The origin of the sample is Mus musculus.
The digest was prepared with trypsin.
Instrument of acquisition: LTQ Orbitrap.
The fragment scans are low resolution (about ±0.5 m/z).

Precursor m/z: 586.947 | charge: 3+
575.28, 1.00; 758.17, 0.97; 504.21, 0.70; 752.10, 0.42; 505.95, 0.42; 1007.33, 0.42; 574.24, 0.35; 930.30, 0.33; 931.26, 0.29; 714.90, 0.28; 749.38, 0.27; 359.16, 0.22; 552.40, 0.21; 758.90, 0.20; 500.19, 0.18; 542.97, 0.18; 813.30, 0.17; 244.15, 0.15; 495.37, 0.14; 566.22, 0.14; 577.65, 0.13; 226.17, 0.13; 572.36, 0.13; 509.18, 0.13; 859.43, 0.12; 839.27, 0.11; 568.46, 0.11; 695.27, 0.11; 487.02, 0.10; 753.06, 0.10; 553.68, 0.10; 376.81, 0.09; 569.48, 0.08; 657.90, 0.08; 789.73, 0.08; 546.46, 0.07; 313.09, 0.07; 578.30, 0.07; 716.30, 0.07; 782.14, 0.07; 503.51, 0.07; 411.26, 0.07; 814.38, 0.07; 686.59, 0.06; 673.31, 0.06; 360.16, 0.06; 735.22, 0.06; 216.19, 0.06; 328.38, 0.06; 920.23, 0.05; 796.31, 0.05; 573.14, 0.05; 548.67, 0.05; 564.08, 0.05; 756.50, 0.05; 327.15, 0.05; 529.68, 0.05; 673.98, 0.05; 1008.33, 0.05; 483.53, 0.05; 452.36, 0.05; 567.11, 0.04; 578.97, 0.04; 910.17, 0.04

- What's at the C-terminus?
  R, arginine.

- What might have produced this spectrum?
  NESGGHAVPAGSETHFR(+6.02) [0.99]

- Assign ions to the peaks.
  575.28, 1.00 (?); 758.17, 0.97 (y15++); 504.21, 0.70 (y9++); 752.10, 0.42 (b8+); 505.95, 0.42 (y15+++); 1007.33, 0.42 (y9+); 574.24, 0.35 (?); 930.30, 0.33 (?); 931.26, 0.29 (?); 714.90, 0.28 (y14++); 749.38, 0.27 (y15-H2O++); 359.16, 0.22 (?); 552.40, 0.21 (?); 758.90, 0.20 (?); 500.19, 0.18 (?); 542.97, 0.18 (?); 813.30, 0.17 (?); 244.15, 0.15 (b2+); 495.37, 0.14 (y9-H2O++); 566.22, 0.14 (y4+); 577.65, 0.13 (?); 226.17, 0.13 (?); 572.36, 0.13 (?); 509.18, 0.13 (?); 859.43, 0.12 (?); 839.27, 0.11 (y7+); 568.46, 0.11 (?); 695.27, 0.11 (y5+); 487.02, 0.10 (?); 753.06, 0.10 (b8+ isotope); 553.68, 0.10 (y10++); 376.81, 0.09 (b8++); 569.48, 0.08 (?); 657.90, 0.08 (y12++); 789.73, 0.08 (b16++); 546.46, 0.07 (?); 313.09, 0.07 (b3-H2O+); 578.30, 0.07 (?); 716.30, 0.07 (b15++); 782.14, 0.07 (y6+); 503.51, 0.07 (?); 411.26, 0.07 (?); 814.38, 0.07 (?); 686.59, 0.06 (?); 673.31, 0.06 (?); 360.16, 0.06 (?); 735.22, 0.06 (b8-NH3+); 216.19, 0.06 (?); 328.38, 0.06 (?); 920.23, 0.05 (b10+); 796.31, 0.05 (?); 573.14, 0.05 (?); 548.67, 0.05 (?); 564.08, 0.05 (b6-H2O+); 756.50, 0.05 (?); 327.15, 0.05 (b7++); 529.68, 0.05 (?); 673.98, 0.05 (?); 1008.33, 0.05 (y9+ isotope); 483.53, 0.05 (?); 452.36, 0.05 (?); 567.11, 0.04 (y4+ isotope); 578.97, 0.04 (?); 910.17, 0.04 (?)

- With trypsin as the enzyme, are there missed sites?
  Missed sites: 0.

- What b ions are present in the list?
  b2, b7, b8, b10, b15 and b16.

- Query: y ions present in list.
  y4, y5, y6, y7, y9, y10, y12, y14 and y15.

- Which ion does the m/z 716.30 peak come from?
  Ion: b15++. m/z: 716.30. Corresponds to the first 15 residues (NESGGHAVPAGSETH), charge 2+.